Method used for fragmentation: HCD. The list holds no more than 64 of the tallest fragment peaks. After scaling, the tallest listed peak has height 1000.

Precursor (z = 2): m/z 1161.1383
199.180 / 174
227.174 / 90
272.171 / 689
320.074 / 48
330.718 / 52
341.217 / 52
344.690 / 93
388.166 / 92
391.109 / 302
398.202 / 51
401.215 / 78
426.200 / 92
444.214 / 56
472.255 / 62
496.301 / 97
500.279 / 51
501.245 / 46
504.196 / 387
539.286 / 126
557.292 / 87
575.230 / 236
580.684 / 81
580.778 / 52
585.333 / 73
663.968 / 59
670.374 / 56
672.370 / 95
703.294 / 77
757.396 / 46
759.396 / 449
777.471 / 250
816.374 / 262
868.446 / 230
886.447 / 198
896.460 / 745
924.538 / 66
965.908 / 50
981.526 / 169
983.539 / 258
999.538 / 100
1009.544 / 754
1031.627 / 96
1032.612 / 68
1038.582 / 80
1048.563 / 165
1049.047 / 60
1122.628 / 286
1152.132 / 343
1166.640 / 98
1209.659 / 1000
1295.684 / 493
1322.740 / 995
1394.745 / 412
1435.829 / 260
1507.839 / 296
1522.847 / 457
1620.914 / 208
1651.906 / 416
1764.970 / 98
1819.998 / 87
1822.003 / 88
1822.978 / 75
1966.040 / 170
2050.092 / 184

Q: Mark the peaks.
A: a2 199.180 | b2 227.174 | y2 272.171 | y3 401.215 | y4 472.255 | b5 500.279 | b6-H2O 539.286 | b6 557.292 | y5 585.333 | b7 670.374 | y6 672.370 | y7 759.396 | b9-H2O 868.446 | b9 886.447 | y8 896.460 | b10-H2O 981.526 | y19^2+ 983.539 | b10 999.538 | y9 1009.544 | y10 1122.628 | p-H2O^2+ 1152.132 | y11 1209.659 | y12 1322.740 | y13 1435.829 | y14 1522.847 | y15 1651.906 | y16 1764.970 | y17 1822.003 | y19 1966.040 | b20 2050.092

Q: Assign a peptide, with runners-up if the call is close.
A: LLEGSGLESIISIIHSSLAEPR (99%)

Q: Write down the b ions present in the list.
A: b2, b5, b6, b7, b9, b10 and b20.

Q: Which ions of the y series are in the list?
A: y2, y3, y4, y5, y6, y7, y8, y9, y10, y11, y12, y13, y14, y15, y16, y17 and y19.